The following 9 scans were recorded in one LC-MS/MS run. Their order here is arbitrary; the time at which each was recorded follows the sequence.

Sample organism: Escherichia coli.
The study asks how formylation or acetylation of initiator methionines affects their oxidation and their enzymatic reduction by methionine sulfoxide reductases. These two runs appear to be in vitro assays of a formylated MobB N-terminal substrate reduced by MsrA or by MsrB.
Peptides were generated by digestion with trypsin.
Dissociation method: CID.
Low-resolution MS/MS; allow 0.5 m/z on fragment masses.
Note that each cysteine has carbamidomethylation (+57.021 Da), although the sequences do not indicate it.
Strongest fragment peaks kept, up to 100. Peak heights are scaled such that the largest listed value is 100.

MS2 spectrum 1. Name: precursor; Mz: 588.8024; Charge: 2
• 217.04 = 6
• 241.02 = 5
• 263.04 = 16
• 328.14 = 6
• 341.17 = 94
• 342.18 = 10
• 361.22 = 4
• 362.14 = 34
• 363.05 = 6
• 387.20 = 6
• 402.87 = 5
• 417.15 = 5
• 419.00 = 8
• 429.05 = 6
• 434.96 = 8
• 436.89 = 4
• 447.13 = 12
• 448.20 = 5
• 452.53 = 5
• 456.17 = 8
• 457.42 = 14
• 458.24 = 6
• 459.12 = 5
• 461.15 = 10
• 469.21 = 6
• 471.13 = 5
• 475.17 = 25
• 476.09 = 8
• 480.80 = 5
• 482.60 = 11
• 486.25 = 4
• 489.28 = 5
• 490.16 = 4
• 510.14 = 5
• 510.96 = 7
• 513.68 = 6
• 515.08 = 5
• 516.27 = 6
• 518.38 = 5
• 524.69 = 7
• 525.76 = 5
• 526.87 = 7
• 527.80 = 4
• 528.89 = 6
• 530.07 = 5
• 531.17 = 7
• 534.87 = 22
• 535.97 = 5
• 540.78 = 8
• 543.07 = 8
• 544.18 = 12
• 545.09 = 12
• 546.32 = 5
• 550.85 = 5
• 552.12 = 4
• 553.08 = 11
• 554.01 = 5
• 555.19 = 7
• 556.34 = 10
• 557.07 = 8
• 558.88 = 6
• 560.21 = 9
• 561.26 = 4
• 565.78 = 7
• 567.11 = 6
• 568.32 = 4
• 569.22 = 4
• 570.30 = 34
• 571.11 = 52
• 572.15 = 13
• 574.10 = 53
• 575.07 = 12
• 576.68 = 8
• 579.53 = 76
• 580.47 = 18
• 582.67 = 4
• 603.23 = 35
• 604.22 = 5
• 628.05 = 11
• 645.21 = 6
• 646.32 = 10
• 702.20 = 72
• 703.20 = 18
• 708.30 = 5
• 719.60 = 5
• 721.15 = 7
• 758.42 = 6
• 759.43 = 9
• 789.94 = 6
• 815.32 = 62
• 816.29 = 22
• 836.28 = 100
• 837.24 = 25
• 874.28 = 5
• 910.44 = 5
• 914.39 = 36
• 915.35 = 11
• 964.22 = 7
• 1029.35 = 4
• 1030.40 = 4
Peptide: FDVIVM[Oxidation]DPPK (99%)
Identified fragments: y3 at 341.17 | y4 at 456.17 | y5 at 603.23 | y6 at 702.20 | y7 at 815.32 | y8 at 914.39 | y9 at 1029.35 | b2 at 263.04 | b3 at 362.14 | b4 at 475.17 | b5 at 574.10 | b7 at 836.28 | a4 at 447.13 | parent-H2O 2+ at 579.53 | b3 isotope at 363.05 | b4 isotope at 476.09 | b5 isotope at 575.07 | y5 isotope at 604.22 | y6 isotope at 703.20 | y7 isotope at 816.29 | b7 isotope at 837.24
tR = 56.1 min

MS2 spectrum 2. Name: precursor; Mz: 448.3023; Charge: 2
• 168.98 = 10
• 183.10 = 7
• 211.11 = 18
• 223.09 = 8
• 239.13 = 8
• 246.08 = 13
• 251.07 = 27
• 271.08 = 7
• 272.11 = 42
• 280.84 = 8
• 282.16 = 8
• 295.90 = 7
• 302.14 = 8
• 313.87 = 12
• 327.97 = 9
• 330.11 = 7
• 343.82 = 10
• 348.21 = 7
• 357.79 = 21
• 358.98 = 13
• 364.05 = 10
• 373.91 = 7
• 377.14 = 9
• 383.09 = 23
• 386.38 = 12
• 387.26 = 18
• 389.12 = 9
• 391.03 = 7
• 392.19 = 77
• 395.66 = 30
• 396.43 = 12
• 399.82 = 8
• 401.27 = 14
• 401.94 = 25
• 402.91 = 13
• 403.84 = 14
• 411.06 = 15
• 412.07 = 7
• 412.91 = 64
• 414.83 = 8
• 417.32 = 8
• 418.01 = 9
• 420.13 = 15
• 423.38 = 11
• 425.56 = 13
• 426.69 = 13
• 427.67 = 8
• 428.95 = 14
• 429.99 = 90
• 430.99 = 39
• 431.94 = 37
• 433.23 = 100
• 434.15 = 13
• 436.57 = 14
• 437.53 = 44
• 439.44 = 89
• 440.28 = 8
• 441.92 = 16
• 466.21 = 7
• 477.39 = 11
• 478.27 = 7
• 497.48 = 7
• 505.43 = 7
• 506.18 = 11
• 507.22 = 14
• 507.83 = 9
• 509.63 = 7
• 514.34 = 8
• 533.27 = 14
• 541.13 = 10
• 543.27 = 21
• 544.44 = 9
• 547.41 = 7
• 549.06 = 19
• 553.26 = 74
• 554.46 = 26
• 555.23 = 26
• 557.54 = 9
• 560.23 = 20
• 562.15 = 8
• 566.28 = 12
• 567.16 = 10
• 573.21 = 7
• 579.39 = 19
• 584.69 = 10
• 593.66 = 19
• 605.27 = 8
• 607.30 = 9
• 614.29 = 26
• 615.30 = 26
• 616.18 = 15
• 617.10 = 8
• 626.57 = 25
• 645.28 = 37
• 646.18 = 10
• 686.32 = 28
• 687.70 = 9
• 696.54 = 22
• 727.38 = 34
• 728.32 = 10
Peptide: APLAIAVIK (95%)
Identified fragments: y4 at 429.99 | y5 at 543.27 | y5 2+ at 272.11 | y6 at 614.29 | y7 at 727.38 | y8 2+ at 412.91 | b2 at 168.98 | b3 at 282.16 | b5 at 466.21 | parent-H2O 2+ at 439.44 | y5 isotope at 544.44 | y7 isotope at 728.32
tR = 64.9 min

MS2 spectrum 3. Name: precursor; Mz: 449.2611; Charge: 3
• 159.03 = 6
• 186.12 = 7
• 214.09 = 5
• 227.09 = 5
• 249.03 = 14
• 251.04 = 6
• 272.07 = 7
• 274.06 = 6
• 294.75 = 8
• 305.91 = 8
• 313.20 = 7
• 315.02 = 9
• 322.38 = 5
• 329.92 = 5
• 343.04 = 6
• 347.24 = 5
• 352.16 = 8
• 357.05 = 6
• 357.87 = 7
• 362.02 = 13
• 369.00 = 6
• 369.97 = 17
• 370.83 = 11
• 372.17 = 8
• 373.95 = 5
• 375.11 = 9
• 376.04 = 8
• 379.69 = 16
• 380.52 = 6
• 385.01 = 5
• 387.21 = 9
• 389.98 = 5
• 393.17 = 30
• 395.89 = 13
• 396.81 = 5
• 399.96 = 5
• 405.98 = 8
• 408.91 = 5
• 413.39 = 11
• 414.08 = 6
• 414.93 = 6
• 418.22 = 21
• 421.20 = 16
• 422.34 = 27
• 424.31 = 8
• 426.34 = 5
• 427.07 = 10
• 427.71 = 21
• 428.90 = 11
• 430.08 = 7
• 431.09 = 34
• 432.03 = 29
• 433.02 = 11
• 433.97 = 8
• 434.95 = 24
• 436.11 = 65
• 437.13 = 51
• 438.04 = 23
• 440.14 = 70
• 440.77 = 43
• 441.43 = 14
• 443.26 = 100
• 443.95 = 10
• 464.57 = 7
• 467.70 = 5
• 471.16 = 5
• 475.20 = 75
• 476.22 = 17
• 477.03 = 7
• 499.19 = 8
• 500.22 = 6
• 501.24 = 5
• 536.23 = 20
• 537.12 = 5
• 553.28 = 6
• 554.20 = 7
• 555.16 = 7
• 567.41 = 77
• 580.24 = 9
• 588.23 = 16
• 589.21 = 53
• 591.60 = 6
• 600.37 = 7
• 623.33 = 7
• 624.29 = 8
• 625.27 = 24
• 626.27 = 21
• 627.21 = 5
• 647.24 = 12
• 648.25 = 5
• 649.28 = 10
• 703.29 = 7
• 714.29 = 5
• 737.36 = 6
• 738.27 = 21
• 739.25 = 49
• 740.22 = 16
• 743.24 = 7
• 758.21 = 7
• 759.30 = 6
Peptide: KLGSIGSDLGASIK (99%)
Identified fragments: y3 at 347.24 | y4 at 418.22 | y5 at 475.20 | y6 at 588.23 | y6 2+ at 294.75 | y7 at 703.29 | y8 2+ at 395.89 | y9 2+ at 424.31 | b5 at 499.19 | b8 2+ at 379.69 | b9 2+ at 436.11 | parent-H2O 3+ at 443.26 | y5 isotope at 476.22
tR = 53.7 min

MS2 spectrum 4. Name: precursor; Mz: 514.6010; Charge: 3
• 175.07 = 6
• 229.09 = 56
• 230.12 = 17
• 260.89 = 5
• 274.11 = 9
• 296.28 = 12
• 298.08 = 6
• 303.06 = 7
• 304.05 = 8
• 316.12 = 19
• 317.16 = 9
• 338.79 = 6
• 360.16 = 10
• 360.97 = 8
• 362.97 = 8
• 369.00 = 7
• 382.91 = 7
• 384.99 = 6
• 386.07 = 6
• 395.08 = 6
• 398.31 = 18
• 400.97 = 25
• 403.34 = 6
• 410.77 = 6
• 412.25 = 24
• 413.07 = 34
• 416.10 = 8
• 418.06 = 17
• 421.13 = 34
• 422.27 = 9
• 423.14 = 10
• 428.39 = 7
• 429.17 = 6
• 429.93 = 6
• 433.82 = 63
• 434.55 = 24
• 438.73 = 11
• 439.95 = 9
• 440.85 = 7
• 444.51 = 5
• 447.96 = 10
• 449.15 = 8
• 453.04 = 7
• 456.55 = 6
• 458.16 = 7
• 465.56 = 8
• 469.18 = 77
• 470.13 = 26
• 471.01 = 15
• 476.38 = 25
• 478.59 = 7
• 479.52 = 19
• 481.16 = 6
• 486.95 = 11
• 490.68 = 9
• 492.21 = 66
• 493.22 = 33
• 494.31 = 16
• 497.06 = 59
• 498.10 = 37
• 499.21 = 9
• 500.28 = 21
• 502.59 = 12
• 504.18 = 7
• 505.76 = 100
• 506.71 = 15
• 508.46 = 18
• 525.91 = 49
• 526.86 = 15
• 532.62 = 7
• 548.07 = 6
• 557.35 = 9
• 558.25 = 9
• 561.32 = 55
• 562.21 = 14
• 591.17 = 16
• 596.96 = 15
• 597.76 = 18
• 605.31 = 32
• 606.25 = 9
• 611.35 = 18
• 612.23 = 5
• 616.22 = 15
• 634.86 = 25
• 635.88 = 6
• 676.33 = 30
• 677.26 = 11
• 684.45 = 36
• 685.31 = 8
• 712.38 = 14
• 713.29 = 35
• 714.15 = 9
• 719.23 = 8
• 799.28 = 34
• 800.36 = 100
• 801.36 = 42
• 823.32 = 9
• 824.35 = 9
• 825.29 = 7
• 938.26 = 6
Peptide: HGLDPAQM[Oxidation]ALAFVR (99%)
Identified fragments: y1 at 175.07 | y2 at 274.11 | y3 at 421.13 | y4 at 492.21 | y5 at 605.31 | y6 at 676.33 | y7 at 823.32 | y7 2+ at 412.25 | y8 2+ at 476.38 | b4 at 423.14 | b6 at 591.17 | b6 2+ at 296.28 | b7 at 719.23 | b7 2+ at 360.16 | b8 2+ at 433.82 | b9 2+ at 469.18 | b10 2+ at 525.91 | b11 2+ at 561.32 | b12 2+ at 634.86 | b13 2+ at 684.45 | y3 isotope at 422.27 | y5 isotope at 606.25 | y6 isotope at 677.26
tR = 76.8 min

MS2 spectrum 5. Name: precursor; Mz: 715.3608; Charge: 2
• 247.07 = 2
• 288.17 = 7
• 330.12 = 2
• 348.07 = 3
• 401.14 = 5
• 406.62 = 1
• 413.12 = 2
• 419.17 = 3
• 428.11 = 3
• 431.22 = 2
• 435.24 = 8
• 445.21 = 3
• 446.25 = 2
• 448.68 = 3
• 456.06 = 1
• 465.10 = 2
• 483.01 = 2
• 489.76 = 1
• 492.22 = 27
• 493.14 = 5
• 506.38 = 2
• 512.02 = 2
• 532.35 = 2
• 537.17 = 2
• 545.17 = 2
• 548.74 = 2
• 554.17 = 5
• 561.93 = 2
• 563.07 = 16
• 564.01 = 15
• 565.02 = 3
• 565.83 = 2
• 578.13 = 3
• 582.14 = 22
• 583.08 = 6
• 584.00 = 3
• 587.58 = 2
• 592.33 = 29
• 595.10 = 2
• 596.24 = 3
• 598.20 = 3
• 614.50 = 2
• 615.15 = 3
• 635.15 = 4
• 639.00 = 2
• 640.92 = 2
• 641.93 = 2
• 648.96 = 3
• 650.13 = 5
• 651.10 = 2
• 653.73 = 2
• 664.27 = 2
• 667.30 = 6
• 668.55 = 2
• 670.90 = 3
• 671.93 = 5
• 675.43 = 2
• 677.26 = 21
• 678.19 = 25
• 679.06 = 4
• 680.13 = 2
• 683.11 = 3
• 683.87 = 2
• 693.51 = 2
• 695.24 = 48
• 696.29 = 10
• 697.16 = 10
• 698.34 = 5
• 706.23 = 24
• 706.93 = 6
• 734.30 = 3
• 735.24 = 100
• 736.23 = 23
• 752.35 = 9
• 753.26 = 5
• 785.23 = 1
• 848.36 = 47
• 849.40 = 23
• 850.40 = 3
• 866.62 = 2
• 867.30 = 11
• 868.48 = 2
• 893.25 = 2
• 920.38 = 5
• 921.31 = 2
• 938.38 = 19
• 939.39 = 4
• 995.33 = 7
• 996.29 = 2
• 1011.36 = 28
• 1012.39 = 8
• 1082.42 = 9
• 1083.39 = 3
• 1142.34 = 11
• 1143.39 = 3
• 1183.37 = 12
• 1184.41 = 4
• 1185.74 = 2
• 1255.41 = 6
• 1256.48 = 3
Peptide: FVTAYLGDAGM[Oxidation]LR (99%)
Identified fragments: y2 at 288.17 | y3 at 435.24 | y4 at 492.22 | y5 at 563.07 | y6 at 678.19 | y7 at 735.24 | y8 at 848.36 | y9 at 1011.36 | y10 at 1082.42 | y11 at 1183.37 | y11 2+ at 592.33 | b3 at 348.07 | b4 at 419.17 | b5 at 582.14 | b6 at 695.24 | b7 at 752.35 | b8 at 867.30 | b9 at 938.38 | b10 at 995.33 | b11 at 1142.34 | b12 at 1255.41 | b3-H2O at 330.12 | b4-H2O at 401.14 | b6-H2O at 677.26 | b7-H2O at 734.30 | b9-H2O at 920.38 | a5 at 554.17 | a6 at 667.30 | parent-H2O 2+ at 706.23 | y4 isotope at 493.14 | b5 isotope at 583.08 | y6 isotope at 679.06 | b6 isotope at 696.29 | y7 isotope at 736.23 | b7 isotope at 753.26 | y8 isotope at 849.40 | b8 isotope at 868.48 | b9-H2O isotope at 921.31 | b9 isotope at 939.39 | b10 isotope at 996.29 | y9 isotope at 1012.39 | y10 isotope at 1083.39 | b11 isotope at 1143.39 | y11 isotope at 1184.41 | b12 isotope at 1256.48
tR = 72.5 min

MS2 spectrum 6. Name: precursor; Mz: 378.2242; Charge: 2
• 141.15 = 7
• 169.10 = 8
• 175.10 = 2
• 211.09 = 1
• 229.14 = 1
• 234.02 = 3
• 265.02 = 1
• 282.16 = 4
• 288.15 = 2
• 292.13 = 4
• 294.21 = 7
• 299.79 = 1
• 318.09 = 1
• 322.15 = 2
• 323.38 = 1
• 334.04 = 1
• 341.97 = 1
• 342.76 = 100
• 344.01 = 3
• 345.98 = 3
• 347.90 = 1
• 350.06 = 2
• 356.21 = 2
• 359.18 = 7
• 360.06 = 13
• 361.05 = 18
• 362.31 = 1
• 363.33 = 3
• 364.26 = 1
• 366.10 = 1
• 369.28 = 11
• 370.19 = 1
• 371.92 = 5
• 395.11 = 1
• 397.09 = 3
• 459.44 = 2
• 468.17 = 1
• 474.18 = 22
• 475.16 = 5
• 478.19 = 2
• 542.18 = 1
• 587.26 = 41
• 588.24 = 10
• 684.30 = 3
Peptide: APLDALR (99%)
Identified fragments: y3 at 359.18 | y4 at 474.18 | y5 at 587.26 | y5 2+ at 294.21 | y6 at 684.30 | y6 2+ at 342.76 | b2 at 169.10 | b3 at 282.16 | b4 at 397.09 | a2 at 141.15 | parent-H2O 2+ at 369.28 | y4 isotope at 475.16 | y5 isotope at 588.24
tR = 45.1 min

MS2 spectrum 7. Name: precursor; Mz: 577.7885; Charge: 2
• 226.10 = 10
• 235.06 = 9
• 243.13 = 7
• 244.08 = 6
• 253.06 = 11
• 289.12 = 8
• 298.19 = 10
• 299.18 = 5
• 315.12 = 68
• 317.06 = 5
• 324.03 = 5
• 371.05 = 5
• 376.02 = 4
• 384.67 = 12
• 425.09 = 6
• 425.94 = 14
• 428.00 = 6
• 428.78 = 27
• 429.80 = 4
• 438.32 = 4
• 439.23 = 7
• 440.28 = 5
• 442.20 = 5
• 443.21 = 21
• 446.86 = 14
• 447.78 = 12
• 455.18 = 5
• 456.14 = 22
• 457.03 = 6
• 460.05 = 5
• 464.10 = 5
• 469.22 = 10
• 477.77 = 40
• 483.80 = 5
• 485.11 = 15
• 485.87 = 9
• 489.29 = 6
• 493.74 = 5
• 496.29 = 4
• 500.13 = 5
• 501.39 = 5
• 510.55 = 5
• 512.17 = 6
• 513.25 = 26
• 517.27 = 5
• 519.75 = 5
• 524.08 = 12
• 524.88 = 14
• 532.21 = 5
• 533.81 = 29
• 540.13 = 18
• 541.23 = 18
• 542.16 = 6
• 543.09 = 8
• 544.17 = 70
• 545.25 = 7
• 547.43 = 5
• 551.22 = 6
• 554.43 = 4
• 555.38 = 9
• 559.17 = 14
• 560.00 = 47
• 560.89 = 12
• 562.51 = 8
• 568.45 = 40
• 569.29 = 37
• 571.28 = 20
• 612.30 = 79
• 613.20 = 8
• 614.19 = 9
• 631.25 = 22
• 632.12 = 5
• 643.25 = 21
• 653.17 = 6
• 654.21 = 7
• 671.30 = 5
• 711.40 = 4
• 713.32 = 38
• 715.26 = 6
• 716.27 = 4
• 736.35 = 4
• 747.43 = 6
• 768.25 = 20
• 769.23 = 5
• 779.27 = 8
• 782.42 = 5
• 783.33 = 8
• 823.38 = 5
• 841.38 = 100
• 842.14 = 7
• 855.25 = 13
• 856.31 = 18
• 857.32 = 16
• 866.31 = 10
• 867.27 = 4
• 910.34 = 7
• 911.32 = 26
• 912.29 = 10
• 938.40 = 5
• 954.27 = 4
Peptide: SLWHNVENR (98%)
Identified fragments: y2 at 289.12 | y4 at 517.27 | y5 at 631.25 | y6 at 768.25 | y6 2+ at 384.67 | y7 2+ at 477.77 | b4 at 524.08 | b7 at 866.31 | parent-H2O 2+ at 568.45 | y5 isotope at 632.12 | y6 isotope at 769.23 | b7 isotope at 867.27
tR = 39.7 min

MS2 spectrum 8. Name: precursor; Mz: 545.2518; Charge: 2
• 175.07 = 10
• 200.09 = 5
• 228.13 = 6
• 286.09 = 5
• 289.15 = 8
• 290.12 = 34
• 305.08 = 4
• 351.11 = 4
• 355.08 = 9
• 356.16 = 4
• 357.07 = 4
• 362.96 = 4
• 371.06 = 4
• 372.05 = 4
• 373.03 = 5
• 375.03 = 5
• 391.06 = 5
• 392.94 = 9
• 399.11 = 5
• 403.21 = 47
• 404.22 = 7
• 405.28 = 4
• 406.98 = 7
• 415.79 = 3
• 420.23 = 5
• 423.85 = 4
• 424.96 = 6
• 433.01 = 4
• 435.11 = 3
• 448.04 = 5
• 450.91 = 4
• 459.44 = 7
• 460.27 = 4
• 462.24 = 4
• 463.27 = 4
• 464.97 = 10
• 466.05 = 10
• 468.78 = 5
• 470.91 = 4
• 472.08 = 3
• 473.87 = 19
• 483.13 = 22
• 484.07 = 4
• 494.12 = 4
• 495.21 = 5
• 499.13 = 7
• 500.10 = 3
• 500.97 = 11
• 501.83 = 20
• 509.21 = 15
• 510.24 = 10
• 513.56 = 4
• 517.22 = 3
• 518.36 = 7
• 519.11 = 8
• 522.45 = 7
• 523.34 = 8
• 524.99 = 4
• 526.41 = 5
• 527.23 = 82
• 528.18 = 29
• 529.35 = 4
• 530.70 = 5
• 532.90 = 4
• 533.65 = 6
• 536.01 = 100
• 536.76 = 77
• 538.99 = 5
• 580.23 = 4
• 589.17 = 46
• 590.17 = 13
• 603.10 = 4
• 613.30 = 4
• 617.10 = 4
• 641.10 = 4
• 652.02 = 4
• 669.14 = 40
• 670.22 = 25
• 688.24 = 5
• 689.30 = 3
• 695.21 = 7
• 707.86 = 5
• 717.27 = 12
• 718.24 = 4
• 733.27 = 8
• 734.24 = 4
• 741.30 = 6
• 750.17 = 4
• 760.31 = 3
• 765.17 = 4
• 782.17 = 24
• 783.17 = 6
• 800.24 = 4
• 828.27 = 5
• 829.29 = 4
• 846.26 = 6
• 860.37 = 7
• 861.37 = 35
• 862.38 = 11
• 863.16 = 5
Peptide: ENEQWLDR (99%)
Identified fragments: y1 at 175.07 | y2 at 290.12 | y3 at 403.21 | y4 at 589.17 | y5 at 717.27 | b3 at 373.03 | b6 at 800.24 | b3-H2O at 355.08 | b4-H2O at 483.13 | b5-H2O at 669.14 | parent-H2O 2+ at 536.01 | y3 isotope at 404.22 | y4 isotope at 590.17 | y5 isotope at 718.24
tR = 45.2 min

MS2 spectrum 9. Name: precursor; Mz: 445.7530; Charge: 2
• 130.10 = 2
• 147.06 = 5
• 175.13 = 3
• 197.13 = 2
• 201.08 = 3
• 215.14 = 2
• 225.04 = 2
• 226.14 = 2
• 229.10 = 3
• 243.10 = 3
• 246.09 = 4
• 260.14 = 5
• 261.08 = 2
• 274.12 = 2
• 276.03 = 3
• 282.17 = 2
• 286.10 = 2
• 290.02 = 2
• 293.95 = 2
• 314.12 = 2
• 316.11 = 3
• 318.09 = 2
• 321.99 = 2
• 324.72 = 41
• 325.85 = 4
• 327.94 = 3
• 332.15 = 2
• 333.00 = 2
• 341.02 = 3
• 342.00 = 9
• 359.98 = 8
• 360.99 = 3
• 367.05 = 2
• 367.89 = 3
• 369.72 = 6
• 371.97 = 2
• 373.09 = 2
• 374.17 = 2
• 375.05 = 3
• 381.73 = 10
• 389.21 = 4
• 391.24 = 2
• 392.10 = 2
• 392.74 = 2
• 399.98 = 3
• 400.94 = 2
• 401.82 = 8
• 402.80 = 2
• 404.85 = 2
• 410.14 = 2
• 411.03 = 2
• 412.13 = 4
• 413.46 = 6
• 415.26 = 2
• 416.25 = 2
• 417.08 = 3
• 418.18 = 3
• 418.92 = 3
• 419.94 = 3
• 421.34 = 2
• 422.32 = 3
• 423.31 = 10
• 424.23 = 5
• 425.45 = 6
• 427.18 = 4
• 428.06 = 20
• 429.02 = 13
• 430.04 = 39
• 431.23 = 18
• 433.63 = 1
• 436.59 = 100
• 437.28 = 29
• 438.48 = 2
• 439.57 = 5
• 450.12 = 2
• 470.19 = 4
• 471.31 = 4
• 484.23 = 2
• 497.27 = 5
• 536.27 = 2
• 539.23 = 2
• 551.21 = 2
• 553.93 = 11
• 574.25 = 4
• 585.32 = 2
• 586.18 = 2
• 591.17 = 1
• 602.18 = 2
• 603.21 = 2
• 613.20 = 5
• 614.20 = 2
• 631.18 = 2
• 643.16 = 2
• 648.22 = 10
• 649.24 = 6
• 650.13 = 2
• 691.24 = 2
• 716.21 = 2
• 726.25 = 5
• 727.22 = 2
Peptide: ELPQYIK (98%)
Identified fragments: y1 at 147.06 | y2 at 260.14 | y3 at 423.31 | y5 at 648.22 | y5 2+ at 324.72 | y6 2+ at 381.73 | b2-H2O at 225.04 | a2 at 215.14 | parent-H2O 2+ at 436.59
tR = 46.4 min